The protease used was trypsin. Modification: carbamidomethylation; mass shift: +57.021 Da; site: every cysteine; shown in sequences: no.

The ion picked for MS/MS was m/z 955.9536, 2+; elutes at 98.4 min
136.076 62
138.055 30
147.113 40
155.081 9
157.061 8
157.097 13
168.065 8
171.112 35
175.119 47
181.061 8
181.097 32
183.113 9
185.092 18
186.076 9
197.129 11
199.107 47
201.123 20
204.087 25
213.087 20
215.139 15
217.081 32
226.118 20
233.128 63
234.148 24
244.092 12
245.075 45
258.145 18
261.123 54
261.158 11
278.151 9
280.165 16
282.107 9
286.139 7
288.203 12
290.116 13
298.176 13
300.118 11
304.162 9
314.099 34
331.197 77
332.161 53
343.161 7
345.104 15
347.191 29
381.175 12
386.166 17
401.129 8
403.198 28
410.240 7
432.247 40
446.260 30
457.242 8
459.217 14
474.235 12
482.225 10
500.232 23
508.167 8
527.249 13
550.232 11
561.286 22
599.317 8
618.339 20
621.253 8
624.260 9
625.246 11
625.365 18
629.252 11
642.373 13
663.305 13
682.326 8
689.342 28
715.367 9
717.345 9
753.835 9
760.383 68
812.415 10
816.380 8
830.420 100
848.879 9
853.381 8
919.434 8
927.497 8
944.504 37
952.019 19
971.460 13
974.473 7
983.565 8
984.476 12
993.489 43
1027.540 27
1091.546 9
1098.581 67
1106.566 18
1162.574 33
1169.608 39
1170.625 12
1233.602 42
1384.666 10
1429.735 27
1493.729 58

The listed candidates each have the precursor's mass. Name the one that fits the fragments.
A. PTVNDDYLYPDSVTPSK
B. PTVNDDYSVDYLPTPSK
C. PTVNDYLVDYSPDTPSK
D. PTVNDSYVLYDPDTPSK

A: PTVNDDYLYPDSVTPSK. Matches (b and y ions) = 12 for A, 10 for B, 8 for C and 8 for D.

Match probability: 0.99
Peak annotations: 147.113 y1; 234.148 y2; 331.197 y3; 432.247 y4; 618.339 y6; 830.420 y8; 993.489 y9; 1106.566 y10; 1384.666 y12; 199.107 b2; 298.176 b3; 527.249 b5; 715.367 y7-H2O; 812.415 y8-H2O; 181.097 b2-H2O; 280.165 b3-H2O; 624.260 b6-H2O; 625.246 b6-NH3; 171.112 a2; 282.107 PDS-H2O internal; 286.139 TPS internal; 300.118 PDS internal; 345.104 NDD internal; 500.232 PDSVT internal; 508.167 NDDY internal; 136.076 Y immonium